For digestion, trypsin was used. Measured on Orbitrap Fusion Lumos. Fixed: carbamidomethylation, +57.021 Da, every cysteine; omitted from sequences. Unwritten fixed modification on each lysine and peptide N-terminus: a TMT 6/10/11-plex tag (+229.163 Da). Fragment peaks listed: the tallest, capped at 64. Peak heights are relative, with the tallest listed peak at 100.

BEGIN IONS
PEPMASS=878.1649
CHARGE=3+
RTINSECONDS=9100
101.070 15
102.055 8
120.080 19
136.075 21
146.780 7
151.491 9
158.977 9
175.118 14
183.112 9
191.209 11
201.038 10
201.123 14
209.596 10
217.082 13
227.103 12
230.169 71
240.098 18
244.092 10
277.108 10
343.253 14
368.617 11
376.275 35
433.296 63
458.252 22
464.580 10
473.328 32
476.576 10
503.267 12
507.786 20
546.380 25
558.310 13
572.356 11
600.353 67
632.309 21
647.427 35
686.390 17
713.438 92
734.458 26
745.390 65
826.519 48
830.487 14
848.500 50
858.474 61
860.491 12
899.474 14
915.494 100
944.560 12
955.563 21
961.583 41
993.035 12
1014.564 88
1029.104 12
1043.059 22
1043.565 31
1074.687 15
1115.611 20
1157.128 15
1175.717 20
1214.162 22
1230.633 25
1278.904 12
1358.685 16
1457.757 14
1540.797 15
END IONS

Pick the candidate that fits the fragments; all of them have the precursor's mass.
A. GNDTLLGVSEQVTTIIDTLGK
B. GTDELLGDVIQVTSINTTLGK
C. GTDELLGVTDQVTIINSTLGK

Pick C, GTDELLGVTDQVTIINSTLGK.

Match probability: 99%
Annotated peaks: 915.494: b7+; 1014.564: b8+; 230.169: whole tag; 745.390: b5+; 433.296: y2+; 858.474: b6+; 848.500: y6+; 961.583: y7+; 647.427: y4+; 376.275: y1+; 734.458: y5+; 1230.633: b10+; 546.380: y3+; 632.309: b4+; 1175.717: y9+; 1115.611: b9+; 1358.685: b11+; 101.070: Q immonium; 1540.797: b13-H2O+; 830.487: y6-H2O+; 1457.757: b12+; 201.123: VT internal; 217.082: TD internal; 503.267: b3+; 244.092: DQ internal; 183.112: VT-H2O internal; 102.055: E immonium